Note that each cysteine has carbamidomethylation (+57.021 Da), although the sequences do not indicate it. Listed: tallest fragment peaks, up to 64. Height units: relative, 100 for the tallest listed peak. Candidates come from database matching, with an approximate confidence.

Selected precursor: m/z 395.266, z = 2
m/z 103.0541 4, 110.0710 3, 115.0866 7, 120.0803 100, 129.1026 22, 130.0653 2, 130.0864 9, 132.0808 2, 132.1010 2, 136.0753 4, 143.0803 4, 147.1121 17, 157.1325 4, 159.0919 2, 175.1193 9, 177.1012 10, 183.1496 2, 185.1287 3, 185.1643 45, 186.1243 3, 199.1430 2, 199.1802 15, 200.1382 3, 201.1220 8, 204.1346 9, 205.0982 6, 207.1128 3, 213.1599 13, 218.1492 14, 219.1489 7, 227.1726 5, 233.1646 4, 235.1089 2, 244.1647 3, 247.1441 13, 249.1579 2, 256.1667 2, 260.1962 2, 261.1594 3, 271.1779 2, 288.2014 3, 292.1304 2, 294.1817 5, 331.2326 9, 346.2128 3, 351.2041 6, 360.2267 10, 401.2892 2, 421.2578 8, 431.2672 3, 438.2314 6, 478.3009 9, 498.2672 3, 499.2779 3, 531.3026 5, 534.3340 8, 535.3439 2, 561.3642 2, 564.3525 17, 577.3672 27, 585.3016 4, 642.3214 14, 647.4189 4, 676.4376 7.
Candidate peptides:
  LVVFLAK 30%
  IVVFLAK 30%
  IVVFIAK 30%
  IVVFALK 10%
Marked peaks (first sequence):
* 147.1121 = y1
* 218.1492 = y2
* 331.2326 = y3
* 478.3009 = y4
* 577.3672 = y5
* 676.4376 = y6
* 213.1599 = b2
* 129.1026 = y1-18
* 130.0864 = y1-17
* 200.1382 = y2-18
* 201.1220 = y2-17
* 185.1643 = a2
* 157.1325 = int LA-28
* 185.1287 = int LA
* 199.1430 = int VV
* 219.1489 = int VF-28
* 233.1646 = int FL-28
* 247.1441 = int VF
* 261.1594 = int FL
* 346.2128 = int VVF
* 360.2267 = int VFL
* 431.2672 = int VFLA
* 120.0803 = Imm-F

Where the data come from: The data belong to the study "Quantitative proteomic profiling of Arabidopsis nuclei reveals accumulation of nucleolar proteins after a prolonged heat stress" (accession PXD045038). The sample was obtained from Arabidopsis thaliana. Sample conditions: strain: Col-0; material: seedling nuclei; time: 15-day-old seedlings; medium: MS medium with 1% sucrose; extract: nuclear protein extract. Peptides were produced with trypsin as the protease. The peptides were measured on Q Exactive Plus.